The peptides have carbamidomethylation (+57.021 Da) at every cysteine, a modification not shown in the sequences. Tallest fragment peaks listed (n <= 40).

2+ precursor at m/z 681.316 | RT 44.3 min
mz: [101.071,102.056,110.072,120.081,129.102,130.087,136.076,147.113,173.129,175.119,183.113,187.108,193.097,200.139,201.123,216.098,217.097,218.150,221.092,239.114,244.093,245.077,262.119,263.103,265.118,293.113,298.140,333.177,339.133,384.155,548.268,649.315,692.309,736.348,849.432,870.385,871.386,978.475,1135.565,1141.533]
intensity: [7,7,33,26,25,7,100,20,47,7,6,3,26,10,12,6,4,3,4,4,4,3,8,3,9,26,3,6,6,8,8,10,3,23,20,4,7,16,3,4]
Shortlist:
1) GYYEISTSQGEK - 99%
Mods: none | Chemical formula: C59H88N14O23 | Monoisotopic mass: 1360.6147 Da | Intensity explained: 75% | Bond coverage: 8 of 11 | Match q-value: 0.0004 | Neutral mass: 1360.617 Da
Marked peaks:
101.071: immonium Q
102.056: immonium E
129.102: y1-H2O
130.087: y1-NH3
136.076: immonium Y
147.113: y1
173.129: IS-CO internal
183.113: IS-H2O internal
193.097: a2
201.123: IS internal
216.098: SQ internal
221.092: b2
265.118: YE-CO internal
293.113: YE internal
333.177: y3
384.155: b3
548.268: y5
649.315: y6
736.348: y7
849.432: y8
978.475: y9
1141.533: y10

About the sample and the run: The enzyme used for digestion was trypsin. The spectra were recorded on Q Exactive.